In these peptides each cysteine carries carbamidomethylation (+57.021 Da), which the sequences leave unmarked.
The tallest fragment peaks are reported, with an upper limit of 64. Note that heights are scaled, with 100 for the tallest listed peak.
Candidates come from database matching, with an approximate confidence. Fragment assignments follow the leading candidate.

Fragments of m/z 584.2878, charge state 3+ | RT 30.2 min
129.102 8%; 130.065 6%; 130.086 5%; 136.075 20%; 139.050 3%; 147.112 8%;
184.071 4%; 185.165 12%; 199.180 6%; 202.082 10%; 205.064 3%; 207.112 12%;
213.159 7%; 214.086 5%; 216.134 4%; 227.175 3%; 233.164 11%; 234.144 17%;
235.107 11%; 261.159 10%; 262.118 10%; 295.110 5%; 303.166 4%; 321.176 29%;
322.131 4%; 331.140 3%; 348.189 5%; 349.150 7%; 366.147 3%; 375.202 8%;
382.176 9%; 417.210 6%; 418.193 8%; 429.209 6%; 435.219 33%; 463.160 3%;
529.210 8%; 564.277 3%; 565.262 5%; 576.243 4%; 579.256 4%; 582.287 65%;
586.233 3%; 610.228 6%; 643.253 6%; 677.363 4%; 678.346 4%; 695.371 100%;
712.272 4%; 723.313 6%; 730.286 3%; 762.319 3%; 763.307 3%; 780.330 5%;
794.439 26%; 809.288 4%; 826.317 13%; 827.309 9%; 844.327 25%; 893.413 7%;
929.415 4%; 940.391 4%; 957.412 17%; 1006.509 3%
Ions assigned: y_1-H2O = 129.102, y_1-NH3 = 130.086, Imm-Y = 136.075, y_1 = 147.112, internal SN-H2O = 184.071, internal LV-CO = 185.165, internal SN = 202.082, internal M[+15.9949]G = 205.064, a_2 = 207.112, internal LV = 213.159, y_2-H2O = 216.134, internal IF-CO = 233.164, y_2 = 234.144, b_2 = 235.107, internal IF = 261.159, internal FN = 262.118, internal FM[+15.9949] = 295.110, y_3-H2O = 303.166, y_3 = 321.176, internal FNS-H2O = 331.140, y_6²⁺ = 348.189, internal FNS = 349.150, internal AFM[+15.9949] = 366.147, internal IFN = 375.202, b_3 = 382.176, y_4-H2O = 417.210, y_4-NH3 = 418.193, y_4 = 435.219, b_4 = 529.210, y_5-H2O = 564.277, y_5-NH3 = 565.262, b_6-CH4SO = 579.256, y_5 = 582.287, b_5 = 586.233, b_6 = 643.253, y_6-H2O = 677.363, y_6-NH3 = 678.346, y_6 = 695.371, b_7-H2O = 712.272, b_7 = 730.286, b_8-CH4SO = 780.330, y_7 = 794.439, b_8-H2O = 826.317, b_8-NH3 = 827.309, b_8 = 844.327, b_9-CH4SO = 893.413, a_9 = 929.415, b_9-NH3 = 940.391, b_9 = 957.412
Ranked matches: {"YAFM[+15.9949]GGSNLVIFNSSK": "99%"}
Mods: oxidation on M4 | Theoretical neutral mass: 1749.8396 Da | Mass error: +1.1 ppm | Bond coverage: 14 of 15 | Protein: Extracellular solute-binding protein family 1 (Cthe_1020, A3DE73) | Protein positions: 329-344 | Precursor neutral mass: 1749.842 Da | Stretches of unproven order: Y1-A2

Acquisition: Experimental condition: organism: SEM1b microbial consortium (Ruminiclostridium thermocellum, Coprothermobacter proteolyticus, Methanothermobacter thermautotrophicus and others); material: cells from culture; medium: spruce cellulose medium; time: 18 h. Digestion enzyme: trypsin. The mass spectrometer used was Q Exactive, with HCD as the fragmentation method.